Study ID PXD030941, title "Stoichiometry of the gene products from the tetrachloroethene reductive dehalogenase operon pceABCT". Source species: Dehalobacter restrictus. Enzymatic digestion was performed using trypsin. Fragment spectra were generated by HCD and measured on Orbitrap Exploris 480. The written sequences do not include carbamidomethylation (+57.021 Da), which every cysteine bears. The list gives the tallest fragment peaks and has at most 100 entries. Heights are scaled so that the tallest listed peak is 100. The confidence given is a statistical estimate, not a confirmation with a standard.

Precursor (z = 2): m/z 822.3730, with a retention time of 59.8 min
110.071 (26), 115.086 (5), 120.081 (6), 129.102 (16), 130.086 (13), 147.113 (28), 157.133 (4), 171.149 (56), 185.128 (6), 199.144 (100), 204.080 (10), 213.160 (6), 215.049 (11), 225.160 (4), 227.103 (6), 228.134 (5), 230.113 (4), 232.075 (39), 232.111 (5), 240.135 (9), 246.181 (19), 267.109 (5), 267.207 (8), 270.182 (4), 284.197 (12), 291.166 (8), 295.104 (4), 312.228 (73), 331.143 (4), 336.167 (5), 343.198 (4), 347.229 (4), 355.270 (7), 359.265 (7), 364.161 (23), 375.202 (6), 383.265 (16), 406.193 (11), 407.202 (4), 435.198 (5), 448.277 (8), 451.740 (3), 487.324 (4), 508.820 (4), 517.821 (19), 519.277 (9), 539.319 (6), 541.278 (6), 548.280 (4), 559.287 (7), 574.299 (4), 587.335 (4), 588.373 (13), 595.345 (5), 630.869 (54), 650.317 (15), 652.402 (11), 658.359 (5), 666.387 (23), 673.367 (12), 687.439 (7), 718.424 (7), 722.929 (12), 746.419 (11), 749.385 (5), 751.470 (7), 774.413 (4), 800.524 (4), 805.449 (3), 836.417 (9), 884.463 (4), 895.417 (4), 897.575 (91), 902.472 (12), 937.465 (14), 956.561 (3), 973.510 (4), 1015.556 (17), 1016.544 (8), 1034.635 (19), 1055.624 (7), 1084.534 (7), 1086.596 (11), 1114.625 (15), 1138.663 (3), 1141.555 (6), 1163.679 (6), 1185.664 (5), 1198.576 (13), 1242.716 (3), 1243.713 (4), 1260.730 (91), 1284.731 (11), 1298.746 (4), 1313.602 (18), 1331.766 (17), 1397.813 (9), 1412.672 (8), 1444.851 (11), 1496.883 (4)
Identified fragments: 147.113: y1 | 291.166: y3 | 406.193: y4 | 519.277: y5 | 650.317: y6 | 749.385: y7 | 836.417: y8 | 937.465: y9 | 1084.534: y10 | 1141.555: y11 | 1198.576: y12 | 1313.602: y13 | 1412.672: y14 | 232.075: b2 | 331.143: b3 | 129.102: y1-H2O | 130.086: y1-NH3 | 204.080: a2 | 120.081: Imm-F
Proposed peptide: ACVDGGFTSVMIDGSK, probability 99%
PTMs: only the fixed ones
Calculated monoisotopic mass: 1642.7331 Da
Explained intensity: 18%
Bonds covered: 13 of 15
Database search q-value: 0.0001
Order taken from the database: A1-C2, G14-S15